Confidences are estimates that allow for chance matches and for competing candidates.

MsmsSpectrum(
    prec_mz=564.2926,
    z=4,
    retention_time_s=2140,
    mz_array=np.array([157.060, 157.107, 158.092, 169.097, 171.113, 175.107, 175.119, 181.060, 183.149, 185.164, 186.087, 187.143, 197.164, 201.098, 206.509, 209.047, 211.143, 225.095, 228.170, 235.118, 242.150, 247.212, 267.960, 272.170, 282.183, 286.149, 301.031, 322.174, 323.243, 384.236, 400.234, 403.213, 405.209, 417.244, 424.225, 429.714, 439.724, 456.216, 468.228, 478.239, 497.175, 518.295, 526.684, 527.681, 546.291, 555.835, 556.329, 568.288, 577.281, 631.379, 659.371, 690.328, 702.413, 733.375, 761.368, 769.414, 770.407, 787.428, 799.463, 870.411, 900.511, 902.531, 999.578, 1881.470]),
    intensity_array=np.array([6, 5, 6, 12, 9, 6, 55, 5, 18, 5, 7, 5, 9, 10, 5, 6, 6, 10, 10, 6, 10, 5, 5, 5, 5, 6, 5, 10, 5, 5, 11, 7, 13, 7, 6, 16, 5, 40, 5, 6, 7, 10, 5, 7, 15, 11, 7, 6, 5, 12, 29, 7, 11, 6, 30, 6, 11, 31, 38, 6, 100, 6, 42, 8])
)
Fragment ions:
ion	m/z
y1 +R	175.119
y3 +TE	405.209
y4 +L	518.295
y5 +L	631.379
y6 +A	702.413
y7 +P	799.463
y7^2	400.234
b4	456.216
b6 +PH	690.328
b7 +A	761.368
b8^2 +P	429.714
b9^2 +P	478.239
b11^2 +PT	577.281
y1-H2O	157.107
y1-NH3	158.092
y2-H2O	286.149
b11-H2O^2	568.288
a7	733.375
PAL internal	282.183
Candidate: SPRDPHAPPPTQSSPALLTER
Estimated confidence: very strong, 99%
PTMs: none; Elemental formula: C97H156N30O32; Explained intensity: 36%; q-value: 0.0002; Protein's organism: Nitrospira moscoviensis; Precursor neutral mass: 2253.141 Da
Probable second peptide in the scan: KVLQLEIER/2 at m/z 564.34, with b2 228.170, y3 417.244, y5 659.371, y6 787.428, y7 900.511, y8 999.578

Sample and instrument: Organism: Nitrospira moscoviensis. The sample: run type: fraction series; strain: M-1; genome: NZ_CP011801.1; material: cells; medium: NOB mineral salts medium with nitrite; setting: membrane bioreactor, steady state; extract: soluble protein fraction, high pH reversed-phase fractionated; fraction: high pH fraction 3. Proteolysis: trypsin. Measurements were performed with Q Exactive as the instrument.